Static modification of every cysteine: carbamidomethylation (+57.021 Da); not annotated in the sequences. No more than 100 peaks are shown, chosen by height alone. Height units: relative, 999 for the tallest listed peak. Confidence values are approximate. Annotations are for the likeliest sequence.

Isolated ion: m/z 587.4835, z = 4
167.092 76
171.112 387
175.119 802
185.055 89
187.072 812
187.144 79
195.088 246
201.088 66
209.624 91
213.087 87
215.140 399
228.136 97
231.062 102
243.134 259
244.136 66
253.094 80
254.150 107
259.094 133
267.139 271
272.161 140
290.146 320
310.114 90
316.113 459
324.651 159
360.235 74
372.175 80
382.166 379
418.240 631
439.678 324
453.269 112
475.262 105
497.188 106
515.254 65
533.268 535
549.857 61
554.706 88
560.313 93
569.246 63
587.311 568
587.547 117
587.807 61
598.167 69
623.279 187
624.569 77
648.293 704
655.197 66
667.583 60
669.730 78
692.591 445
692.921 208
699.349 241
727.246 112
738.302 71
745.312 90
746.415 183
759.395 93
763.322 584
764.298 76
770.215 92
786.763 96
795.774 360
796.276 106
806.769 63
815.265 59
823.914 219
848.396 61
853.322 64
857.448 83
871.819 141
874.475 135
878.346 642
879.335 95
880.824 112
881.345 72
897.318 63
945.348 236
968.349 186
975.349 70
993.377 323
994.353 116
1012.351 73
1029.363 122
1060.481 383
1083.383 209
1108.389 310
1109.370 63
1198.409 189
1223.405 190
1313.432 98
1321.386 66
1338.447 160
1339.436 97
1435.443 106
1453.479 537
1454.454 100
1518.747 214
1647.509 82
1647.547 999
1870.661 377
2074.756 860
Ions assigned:
- 175.12: y1 +R
- 290.15: y2 +D
- 418.24: y3 +K
- 209.62: y3++
- 533.27: y4 +D
- 267.14: y4++
- 648.29: y5 +D
- 324.65: y5++
- 763.32: y6 +D
- 382.17: y6++
- 878.35: y7 +D
- 439.68: y7++
- 993.38: y8 +D
- 497.19: y8++
- 1108.39: y9 +D
- 554.71: y9++
- 1338.45: y11 +DD
- 669.73: y11++
- 1453.48: y12 +D
- 727.25: y12++
- 795.77: y13++ +H
- 1647.55: y14 +G
- 549.86: y14+++
- 880.82: y15++ +L
- 945.35: y16++ +E
- 692.59: y18+++ +GE
- 272.16: b3 +TGL
- 515.25: y4-H2O
- 745.31: y6-H2O
- 786.76: y13-H2O++
- 871.82: y15-H2O++
- 1029.36: y18-H2O++
- 254.15: b3-H2O
- 167.09: internal GH-CO
- 171.11: internal GL
- 187.07: internal GE
- 195.09: internal GH
- 215.14: internal EL-CO
- 228.14: internal GLG
- 231.06: internal DD
- 243.13: internal EL
- 253.09: internal HD
- 259.09: internal EE
- 310.11: internal GHD
- 316.11: internal GEE
- 372.18: internal EEL
- 244.14: internal EL isotope
- 692.92: y18+++ isotope
- 796.28: y13++ isotope
Suggested sequence: TGLGEELGHDDDDDDDDDKDR
Reliability: almost certain
Cleavages seen: 16 of 20 | Species: Sordaria macrospora | Precursor neutral mass: 2345.905 Da | Order taken from the database: T1-L3, G4-E5

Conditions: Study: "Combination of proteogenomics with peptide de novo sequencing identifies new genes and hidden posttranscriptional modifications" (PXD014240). The sample originates from Sordaria macrospora. Sample details: strain: R19027 (wild type); genotype: wild type; genome: PRJNA391581; material: mycelium; time: 7 days; medium: BMM liquid medium; method: trypsin digestion, pH 8. Proteolysis: trypsin.